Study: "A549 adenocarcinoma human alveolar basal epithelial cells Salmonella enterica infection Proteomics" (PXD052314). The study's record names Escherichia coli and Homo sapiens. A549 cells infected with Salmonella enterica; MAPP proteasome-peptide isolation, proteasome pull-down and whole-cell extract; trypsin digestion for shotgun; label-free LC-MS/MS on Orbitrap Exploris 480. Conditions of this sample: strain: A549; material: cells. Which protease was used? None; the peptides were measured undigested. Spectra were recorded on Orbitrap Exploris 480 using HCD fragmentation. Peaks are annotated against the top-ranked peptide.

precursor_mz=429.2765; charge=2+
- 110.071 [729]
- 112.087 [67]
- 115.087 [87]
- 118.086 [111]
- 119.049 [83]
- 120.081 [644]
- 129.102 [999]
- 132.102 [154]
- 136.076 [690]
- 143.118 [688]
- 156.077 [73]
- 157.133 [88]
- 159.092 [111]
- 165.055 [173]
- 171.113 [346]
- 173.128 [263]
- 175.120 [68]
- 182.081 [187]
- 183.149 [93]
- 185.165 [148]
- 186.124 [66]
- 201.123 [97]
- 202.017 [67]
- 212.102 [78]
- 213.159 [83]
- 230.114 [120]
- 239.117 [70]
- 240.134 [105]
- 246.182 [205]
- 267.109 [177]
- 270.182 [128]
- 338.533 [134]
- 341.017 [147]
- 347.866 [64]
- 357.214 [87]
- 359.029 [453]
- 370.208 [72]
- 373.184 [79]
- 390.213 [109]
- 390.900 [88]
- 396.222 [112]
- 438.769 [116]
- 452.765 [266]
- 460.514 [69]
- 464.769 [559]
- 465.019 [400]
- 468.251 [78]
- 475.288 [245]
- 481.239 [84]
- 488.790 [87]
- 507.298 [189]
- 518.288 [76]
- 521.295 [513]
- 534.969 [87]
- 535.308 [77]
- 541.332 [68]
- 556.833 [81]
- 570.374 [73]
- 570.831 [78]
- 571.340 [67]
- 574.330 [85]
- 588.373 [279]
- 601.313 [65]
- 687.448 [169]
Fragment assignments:
- y1+, 118.086
- y2+, 246.182
- y4+, 475.288
- y5+, 588.373
- b2+, 171.113
- b3+, 270.182
- y3-NH3+, 357.214
- y5-NH3+, 571.340
- a2+, 143.118
Call: GLVLTQKV
Conf.: confident, 98%
Mods: none
Formula: C39H72N10O11
Calculated monoisotopic mass: 856.5382 Da
Error: +0.3 ppm
Matched intensity: 18%
Backbone bonds with an ion: 5 of 7
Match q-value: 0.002
From protein: T-complex protein 1 subunit delta (CCT4, P50991)
Residues: 226-233
Organism: Homo sapiens
Residues the ladder does not order: G1-L2, T5-Q6